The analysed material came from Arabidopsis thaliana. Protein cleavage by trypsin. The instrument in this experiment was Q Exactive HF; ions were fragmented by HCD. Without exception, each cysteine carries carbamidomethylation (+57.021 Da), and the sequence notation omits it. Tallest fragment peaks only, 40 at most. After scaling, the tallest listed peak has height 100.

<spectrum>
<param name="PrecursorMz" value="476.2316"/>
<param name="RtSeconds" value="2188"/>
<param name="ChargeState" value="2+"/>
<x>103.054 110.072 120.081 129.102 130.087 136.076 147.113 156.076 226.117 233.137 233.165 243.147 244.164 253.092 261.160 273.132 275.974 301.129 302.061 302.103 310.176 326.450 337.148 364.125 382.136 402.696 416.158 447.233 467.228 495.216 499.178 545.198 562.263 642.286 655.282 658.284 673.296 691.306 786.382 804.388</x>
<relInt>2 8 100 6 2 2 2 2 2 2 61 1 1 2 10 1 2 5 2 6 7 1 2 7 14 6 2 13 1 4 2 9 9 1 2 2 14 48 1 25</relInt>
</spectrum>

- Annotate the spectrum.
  {"110.072": "immonium H", "120.081": "immonium F", "129.102": "y1-H2O", "130.087": "y1-NH3", "136.076": "immonium Y", "147.113": "y1", "233.165": "a2", "243.147": "b2-H2O", "253.092": "int DH", "261.160": "b2", "273.132": "int HY-CO", "301.129": "int HY", "310.176": "y2", "337.148": "y5-H2O^2", "364.125": "int EDH-H2O", "382.136": "int EDH", "402.696": "y6^2", "416.158": "int DHY", "447.233": "y3", "467.228": "parent-H2O^2", "495.216": "int LEDH", "545.198": "int EDHY", "562.263": "y4", "642.286": "b5", "673.296": "y5-H2O", "691.306": "y5", "786.382": "y6-H2O", "804.388": "y6"}

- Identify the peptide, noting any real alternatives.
  FLEDHYK
Confidence: very strong

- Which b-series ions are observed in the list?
  b2 and b5.

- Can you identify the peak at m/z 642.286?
  m/z 642.286 is labelled b5, which refers to the first 5 residues (FLEDH), charge 1+.

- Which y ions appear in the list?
  y1, y2, y3, y4, y5 and y6.